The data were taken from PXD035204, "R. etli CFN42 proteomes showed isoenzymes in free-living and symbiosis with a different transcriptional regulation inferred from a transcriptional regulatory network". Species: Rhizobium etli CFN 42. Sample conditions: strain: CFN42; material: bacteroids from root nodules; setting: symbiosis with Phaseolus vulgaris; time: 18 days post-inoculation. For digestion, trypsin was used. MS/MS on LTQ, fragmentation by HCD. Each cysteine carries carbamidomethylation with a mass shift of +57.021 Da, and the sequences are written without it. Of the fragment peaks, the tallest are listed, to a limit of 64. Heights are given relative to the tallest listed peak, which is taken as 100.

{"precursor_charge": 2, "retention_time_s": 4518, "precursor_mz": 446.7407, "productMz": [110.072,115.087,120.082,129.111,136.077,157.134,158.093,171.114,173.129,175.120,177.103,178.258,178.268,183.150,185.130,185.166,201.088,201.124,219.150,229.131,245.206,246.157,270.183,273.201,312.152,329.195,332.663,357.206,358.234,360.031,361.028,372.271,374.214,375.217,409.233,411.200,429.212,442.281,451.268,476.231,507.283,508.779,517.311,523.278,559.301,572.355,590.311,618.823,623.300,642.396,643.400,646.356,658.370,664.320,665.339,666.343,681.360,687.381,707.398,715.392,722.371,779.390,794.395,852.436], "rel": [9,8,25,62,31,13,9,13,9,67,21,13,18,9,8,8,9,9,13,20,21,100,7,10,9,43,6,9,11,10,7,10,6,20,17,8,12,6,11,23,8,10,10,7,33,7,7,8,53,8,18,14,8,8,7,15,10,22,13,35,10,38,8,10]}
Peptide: LGVFM(+15.99)PGR
Confidence in the match: confident, 99%
Formula: C40H65N11O10S
Monoisotopic mass: 891.4637 Da
Precursor error: +3.6 ppm
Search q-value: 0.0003
Matched peaks: 120.08 imm(F), 158.09 y1-NH3, 171.11 b2, 175.12 y1, 270.18 b3, 312.15 y5++, 329.20 y3, 476.23 y4, 559.30 y5-CH4SO, 623.30 y5, 658.37 y6-CH4SO, 715.39 y7-CH4SO, 722.37 y6, 779.39 y7